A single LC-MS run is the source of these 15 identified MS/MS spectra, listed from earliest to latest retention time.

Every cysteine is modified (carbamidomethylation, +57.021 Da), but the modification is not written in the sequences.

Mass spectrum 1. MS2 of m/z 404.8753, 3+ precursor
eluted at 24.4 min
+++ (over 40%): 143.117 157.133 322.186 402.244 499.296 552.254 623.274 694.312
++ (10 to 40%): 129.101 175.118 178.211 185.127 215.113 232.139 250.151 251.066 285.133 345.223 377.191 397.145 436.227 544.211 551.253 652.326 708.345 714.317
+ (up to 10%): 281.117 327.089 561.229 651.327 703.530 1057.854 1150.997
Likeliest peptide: GIFHSGDPGIGR
Conf.: 90%
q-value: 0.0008
From protein: Glycosyl transferase family 39 (MSMEI_4859, I7FR97)
Protein's organism: Mycolicibacterium smegmatis
Order not shown by the fragments: G1-D7
Assigned peaks: {"175.118": "y1+", "232.139": "y2+", "345.223": "y3+", "402.244": "y4+", "499.296": "y5+", "250.151": "y5++", "714.317": "b7+", "215.113": "y2-NH3+", "143.117": "a2+", "397.145": "internal-HSGD"}

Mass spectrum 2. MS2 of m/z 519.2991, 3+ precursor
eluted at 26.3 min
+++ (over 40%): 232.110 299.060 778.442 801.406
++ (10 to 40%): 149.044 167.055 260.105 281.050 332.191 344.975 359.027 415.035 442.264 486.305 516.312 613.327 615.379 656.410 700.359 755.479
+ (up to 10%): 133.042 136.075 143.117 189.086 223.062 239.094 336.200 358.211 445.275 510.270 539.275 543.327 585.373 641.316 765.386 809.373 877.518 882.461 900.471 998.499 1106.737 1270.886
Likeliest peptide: AVKPFLVTSGNPPTK
Conf.: 90%
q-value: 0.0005
From protein: succinate dehydrogenase (sdhB, I7G4J1)
Protein's organism: Mycolicibacterium smegmatis
Order not shown by the fragments: A1-F5, G10-N11, P12-K15
Assigned peaks: {"442.264": "y4+", "613.327": "y6+", "700.359": "y7+", "801.406": "y8+", "900.471": "y9+", "543.327": "b5+", "656.410": "b6+", "755.479": "b7+", "539.275": "y5-NH3+", "882.461": "y9-H2O+", "143.117": "a2+", "358.211": "internal-PFL", "486.305": "internal-KPFL"}
Probable co-eluting peptide: CVYVAIGQK, 2+, precursor 519.28. Ions: b2+ 260.105, y3+ 332.191, y4+ 445.275, y5+ 516.312, y6+ 615.379, y7+ 778.442

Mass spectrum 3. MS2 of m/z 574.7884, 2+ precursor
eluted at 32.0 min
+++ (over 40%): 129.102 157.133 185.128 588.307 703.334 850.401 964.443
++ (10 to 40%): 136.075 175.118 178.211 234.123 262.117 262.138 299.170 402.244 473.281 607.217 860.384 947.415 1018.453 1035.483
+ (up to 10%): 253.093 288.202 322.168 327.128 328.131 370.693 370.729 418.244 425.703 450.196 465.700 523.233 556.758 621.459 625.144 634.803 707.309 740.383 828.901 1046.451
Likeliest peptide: LANFDDANLR
Conf.: 99%
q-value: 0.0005
From protein: Probable cell division protein WhiA (whiA, A0QWV9)
Protein's organism: Mycolicibacterium smegmatis
Order not shown by the fragments: none
Assigned peaks: {"175.118": "y1+", "288.202": "y2+", "402.244": "y3+", "473.281": "y4+", "588.307": "y5+", "703.334": "y6+", "850.401": "y7+", "425.703": "y7++", "964.443": "y8+", "1035.483": "y9+", "185.128": "b2+", "299.170": "b3+", "947.415": "y8-NH3+", "1018.453": "y9-NH3+", "157.133": "a2+", "234.123": "internal-NF-CO", "262.117": "internal-NF"}

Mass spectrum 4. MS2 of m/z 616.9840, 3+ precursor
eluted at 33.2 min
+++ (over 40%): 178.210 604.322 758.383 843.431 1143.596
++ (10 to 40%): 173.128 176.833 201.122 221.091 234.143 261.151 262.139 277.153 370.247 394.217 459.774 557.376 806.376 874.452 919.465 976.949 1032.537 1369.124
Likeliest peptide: YGIDEKPTASDDGIIVR
Conf.: 90%
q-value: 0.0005
From protein: Lhr helicase/ probable uracil glycosylase (lhr, A0QT91)
Protein's organism: Mycolicibacterium smegmatis
Order not shown by the fragments: D4-K6, P7-A9, G13-R17
Assigned peaks: {"557.376": "y5+", "394.217": "y7++", "874.452": "y8+", "1143.596": "y11+", "758.383": "y14++", "843.431": "y16++", "221.091": "b2+", "370.247": "y3-NH3+"}

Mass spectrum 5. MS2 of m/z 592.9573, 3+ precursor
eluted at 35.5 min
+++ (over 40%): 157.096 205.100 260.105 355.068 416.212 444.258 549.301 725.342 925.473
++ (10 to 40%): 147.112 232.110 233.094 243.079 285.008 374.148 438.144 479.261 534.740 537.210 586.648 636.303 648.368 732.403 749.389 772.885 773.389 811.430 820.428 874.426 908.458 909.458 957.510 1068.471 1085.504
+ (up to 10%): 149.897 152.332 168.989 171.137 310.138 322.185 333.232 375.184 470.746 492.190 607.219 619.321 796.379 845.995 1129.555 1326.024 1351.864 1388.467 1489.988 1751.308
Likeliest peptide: TMAENLAHIAPPDPDGK
Conf.: 90%
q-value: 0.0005
From protein: Dihydroxy-acid dehydratase (ilvD, I7FCR6)
Protein's organism: Mycolicibacterium smegmatis
Order not shown by the fragments: T1-M2, A3-H8, P11-D13, P14-G16
Assigned peaks: {"147.112": "y1+", "416.212": "y4+", "725.342": "y7+", "796.379": "y8+", "909.458": "y9+", "772.885": "y15++", "233.094": "b2+", "205.100": "a2+", "773.389": "y15++ M+1"}

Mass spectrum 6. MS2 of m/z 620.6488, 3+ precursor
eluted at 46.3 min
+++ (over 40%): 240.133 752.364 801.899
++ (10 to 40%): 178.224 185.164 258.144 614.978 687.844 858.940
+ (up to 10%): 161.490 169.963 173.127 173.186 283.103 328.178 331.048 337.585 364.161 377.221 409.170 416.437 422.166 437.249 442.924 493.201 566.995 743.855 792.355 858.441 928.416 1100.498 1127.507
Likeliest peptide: GSLVEMRPDDLAAQMVK
Conf.: 90%
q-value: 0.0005
From protein: Beta-ketoadipyl CoA thiolase (MSMEG_5273, A0R2Y1)
Protein's organism: Mycolicibacterium smegmatis
Order not shown by the fragments: G1-S2, M6-D10, L11-Q14, M15-K17
Assigned peaks: {"377.221": "y3+", "687.844": "y12++", "752.364": "y13++", "801.899": "y14++", "858.441": "y15++", "258.144": "b3+", "1100.498": "b10+", "743.855": "y13-NH3++", "240.133": "b3-H2O+", "858.940": "y15++ M+1"}

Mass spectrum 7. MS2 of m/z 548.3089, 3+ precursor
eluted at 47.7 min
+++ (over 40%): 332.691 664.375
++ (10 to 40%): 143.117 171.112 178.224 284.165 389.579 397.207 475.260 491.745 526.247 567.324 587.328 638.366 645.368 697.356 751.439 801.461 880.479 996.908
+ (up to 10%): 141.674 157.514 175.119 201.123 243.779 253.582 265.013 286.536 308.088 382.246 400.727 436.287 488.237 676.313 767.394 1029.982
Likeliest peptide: IGLAPALDEVPPPTPR
Conf.: 90%
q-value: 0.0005
From protein: NAD(P)H nitroreductase acg (MSMEI_5108, I7G751)
Protein's organism: Mycolicibacterium smegmatis
Order not shown by the fragments: I1-G2, L3-D8, P12-P15
Assigned peaks: {"175.119": "y1+", "567.324": "y5+", "284.165": "y5++", "664.375": "y6+", "332.691": "y6++", "171.112": "b2+", "751.439": "b8+", "880.479": "b9+", "143.117": "a2+", "397.207": "internal-PALD", "526.247": "internal-PALDE"}

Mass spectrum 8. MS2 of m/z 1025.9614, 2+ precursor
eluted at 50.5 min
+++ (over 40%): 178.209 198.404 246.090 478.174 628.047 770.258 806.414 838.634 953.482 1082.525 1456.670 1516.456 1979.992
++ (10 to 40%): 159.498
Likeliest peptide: MNYSVSDTAEFGGYLSGPR
Conf.: 90%
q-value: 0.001
From protein: Ketol-acid reductoisomerase (NADP(+)) (ilvC, A0QUX8)
Protein's organism: Mycolicibacterium smegmatis
Order not shown by the fragments: M1-N2, Y3-V5, S6-A9, G12-R19
Assigned peaks: {"806.414": "y8+", "953.482": "y9+", "1082.525": "y10+", "1456.670": "y14+", "246.090": "b2+", "478.174": "b4-H2O+"}

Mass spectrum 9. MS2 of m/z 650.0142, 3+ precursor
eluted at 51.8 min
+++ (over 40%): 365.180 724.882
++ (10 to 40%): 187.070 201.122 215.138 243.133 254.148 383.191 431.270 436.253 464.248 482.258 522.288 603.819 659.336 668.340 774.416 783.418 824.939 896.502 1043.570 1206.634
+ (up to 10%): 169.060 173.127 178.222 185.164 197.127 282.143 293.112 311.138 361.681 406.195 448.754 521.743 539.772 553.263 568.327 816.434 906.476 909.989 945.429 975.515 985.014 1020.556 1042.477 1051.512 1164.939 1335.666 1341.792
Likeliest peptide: EGLTVLEYFINTHGARK
Conf.: 99%
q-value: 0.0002
From protein: DNA-directed RNA polymerase subunit beta' (rpoC, A0QS66)
Protein's organism: Mycolicibacterium smegmatis
Order not shown by the fragments: N11-T12, G14-K17
Assigned peaks: {"431.270": "y4+", "568.327": "y5+", "783.418": "y7+", "896.502": "y8+", "448.754": "y8++", "1043.570": "y9+", "522.288": "y9++", "1206.634": "y10+", "603.819": "y10++", "1335.666": "y11+", "668.340": "y11++", "724.882": "y12++", "774.416": "y13++", "824.939": "y14++", "909.989": "y16++", "187.070": "b2+", "659.336": "y11-H2O++", "816.434": "y14-NH3++", "169.060": "b2-H2O+", "282.143": "b3-H2O+", "383.191": "b4-H2O+", "482.258": "b5-H2O+", "173.127": "internal-TV-CO", "197.127": "internal-LT-H2O", "201.122": "internal-TV", "215.138": "internal-LT", "243.133": "internal-LE", "293.112": "internal-EY", "311.138": "internal-YF", "406.195": "internal-LEY", "553.263": "internal-LEYF"}

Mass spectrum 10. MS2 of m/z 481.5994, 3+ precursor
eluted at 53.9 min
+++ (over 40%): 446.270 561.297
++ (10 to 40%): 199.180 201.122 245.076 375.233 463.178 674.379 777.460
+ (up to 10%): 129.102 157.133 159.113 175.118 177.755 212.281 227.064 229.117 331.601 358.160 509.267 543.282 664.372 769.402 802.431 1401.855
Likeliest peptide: LLDELGGALDATVR
Conf.: 90%
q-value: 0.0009
Order not shown by the fragments: L1-G6, G7-A8, T12-V13
Assigned peaks: {"175.118": "y1+", "375.233": "y3+", "446.270": "y4+", "561.297": "y5+", "674.379": "y6+", "802.431": "y8+", "769.402": "b8+", "543.282": "y5-H2O+", "199.180": "a2+", "201.122": "internal-TV", "227.064": "internal-DE-H2O", "229.117": "internal-LD", "245.076": "internal-DE", "358.160": "internal-LDE"}

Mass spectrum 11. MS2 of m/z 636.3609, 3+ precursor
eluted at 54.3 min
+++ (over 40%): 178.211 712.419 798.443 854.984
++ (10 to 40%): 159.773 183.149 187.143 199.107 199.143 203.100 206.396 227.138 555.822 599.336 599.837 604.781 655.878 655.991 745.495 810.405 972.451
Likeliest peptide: TPLGDILSPLQGSPLSRR
Conf.: 90%
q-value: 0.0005
From protein: Alpha/beta hydrolase fold (MSMEG_2777, A0QW20)
Protein's organism: Mycolicibacterium smegmatis
Order not shown by the fragments: T1-P2, G4-D5, P9-R18
Assigned peaks: {"555.822": "y10++", "599.336": "y11++", "655.878": "y12++", "712.419": "y13++", "798.443": "y15++", "854.984": "y16++", "199.107": "b2+", "599.837": "y11++ M+1"}

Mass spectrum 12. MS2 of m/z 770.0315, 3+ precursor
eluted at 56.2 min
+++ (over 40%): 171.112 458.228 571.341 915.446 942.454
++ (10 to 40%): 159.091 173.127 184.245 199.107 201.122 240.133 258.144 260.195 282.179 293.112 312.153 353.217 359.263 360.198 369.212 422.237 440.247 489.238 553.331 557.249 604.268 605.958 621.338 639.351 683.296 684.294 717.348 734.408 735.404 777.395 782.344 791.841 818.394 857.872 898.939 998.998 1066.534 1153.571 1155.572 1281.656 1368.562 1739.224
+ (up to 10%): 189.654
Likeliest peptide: YEALGGPADSDLGFPTIDEGAGR
Conf.: 90%
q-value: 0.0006
From protein: LGFP repeat protein (MSMEG_2739, A0QVY4)
Protein's organism: Mycolicibacterium smegmatis
Order not shown by the fragments: Y1-E2, A3-F14, G20-R23
Assigned peaks: {"360.198": "y4+", "489.238": "y5+", "604.268": "y6+", "717.348": "y7+", "818.394": "y8+", "915.446": "y9+", "458.228": "y9++", "293.112": "b2+"}

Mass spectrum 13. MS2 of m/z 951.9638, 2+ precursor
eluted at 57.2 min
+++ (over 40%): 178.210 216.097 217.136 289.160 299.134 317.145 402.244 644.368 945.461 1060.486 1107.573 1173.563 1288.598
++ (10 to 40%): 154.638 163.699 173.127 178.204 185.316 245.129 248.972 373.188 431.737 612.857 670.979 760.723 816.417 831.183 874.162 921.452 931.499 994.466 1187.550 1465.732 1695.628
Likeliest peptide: MLAGLEDIDEGDIEIGGR
Conf.: 99%
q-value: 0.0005
From protein: Trehalose import ATP-binding protein SugC (MSMEI_5420, I7GEG9)
Protein's organism: Mycolicibacterium smegmatis
Order not shown by the fragments: M1-L2, A3-G4, L5-E6, G11-D12, I13-E14, G16-R18
Assigned peaks: {"289.160": "y3+", "402.244": "y4+", "644.368": "y6+", "816.417": "y8+", "945.461": "y9+", "1060.486": "y10+", "1173.563": "y11+", "1288.598": "y12+", "245.129": "b2+", "373.188": "b4+", "217.136": "a2+"}

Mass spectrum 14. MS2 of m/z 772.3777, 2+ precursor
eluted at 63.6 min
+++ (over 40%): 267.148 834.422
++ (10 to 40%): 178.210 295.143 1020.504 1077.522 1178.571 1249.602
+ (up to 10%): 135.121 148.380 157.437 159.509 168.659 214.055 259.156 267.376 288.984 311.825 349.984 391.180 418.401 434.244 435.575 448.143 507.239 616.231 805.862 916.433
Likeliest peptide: FFATGWPVNYWR
Conf.: 90%
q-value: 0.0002
From protein: Propane 2-monooxygenase, hydroxylase component large subunit (mimA, A0QTU8)
Protein's organism: Mycolicibacterium smegmatis
Order not shown by the fragments: G5-W6, P7-R12
Assigned peaks: {"834.422": "y6+", "1077.522": "y8+", "1178.571": "y9+", "1249.602": "y10+", "295.143": "b2+", "267.148": "a2+"}

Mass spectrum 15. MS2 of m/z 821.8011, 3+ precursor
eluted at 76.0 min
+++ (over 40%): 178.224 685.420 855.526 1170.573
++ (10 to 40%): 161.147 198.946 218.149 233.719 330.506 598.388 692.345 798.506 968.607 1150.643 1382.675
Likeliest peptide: LSIIGGAGDAQDAVGGLLGISPLAVAK
Conf.: 90%
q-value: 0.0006
From protein: Spfh domain/band 7 family protein, putative (MSMEG_1517, A0QSL1)
Protein's organism: Mycolicibacterium smegmatis
Order not shown by the fragments: L1-G16, P22-V25, A26-K27
Assigned peaks: {"218.149": "y2+", "598.388": "y6+", "685.420": "y7+", "798.506": "y8+", "855.526": "y9+", "968.607": "y10+", "1382.675": "b16+"}

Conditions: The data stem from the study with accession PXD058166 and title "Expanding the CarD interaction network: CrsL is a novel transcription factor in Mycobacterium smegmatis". The sample analysed here came from Mycolicibacterium smegmatis. FLAG pull-downs were used to find interaction partners of the essential transcription factor CarD and of ApeB in Mycobacterium smegmatis. Eluates from CarD-FLAG, ApeB-FLAG and untagged wild-type strains were analysed at exponential and stationary growth phase, one run each. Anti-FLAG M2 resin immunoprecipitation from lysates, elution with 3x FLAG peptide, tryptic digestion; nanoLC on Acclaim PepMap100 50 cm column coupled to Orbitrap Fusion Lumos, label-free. Enzyme used for proteolysis: trypsin. The measurements used Orbitrap Fusion Lumos as the mass spectrometer and HCD for fragmentation.